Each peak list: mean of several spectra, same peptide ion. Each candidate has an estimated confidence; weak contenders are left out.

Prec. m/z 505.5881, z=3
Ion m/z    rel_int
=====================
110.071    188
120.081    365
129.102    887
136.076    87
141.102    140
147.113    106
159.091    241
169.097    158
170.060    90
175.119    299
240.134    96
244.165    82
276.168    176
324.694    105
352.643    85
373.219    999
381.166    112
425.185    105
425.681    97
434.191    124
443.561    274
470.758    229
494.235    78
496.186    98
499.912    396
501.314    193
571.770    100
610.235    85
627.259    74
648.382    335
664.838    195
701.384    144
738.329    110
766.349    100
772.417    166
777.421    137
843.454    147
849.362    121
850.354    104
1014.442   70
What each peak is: y1 175.12, y2 276.17, y3 373.22, y4 501.31, y5 648.38, y5(2+) 324.69, y6 777.42, y10(2+) 664.84, y10(3+) 443.56, b2 381.17, b4 610.24, b5 738.33, b6(2+) 434.19, b7 1014.44, b8(2+) 571.77, b6-H2O 849.36, b6-NH3 850.35, b6-H2O(2+) 425.19, b6-NH3(2+) 425.68, parent-NH3(3+) 499.91, H immonium 110.07, F immonium 120.08, W immonium 159.09
Suggested sequence: WH[Carbamidomethyl]DNKEFKPTR (moderate, 70%); [Carbamidomethyl]-WHDNKEFKPTR (very low, 25%)
Localization is not certain.
Protein match: Dipeptide-binding protein (dppA, P23847) | Taxon: Escherichia coli

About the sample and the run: The sample was taken from Escherichia coli. Acquired with HCD fragmentation.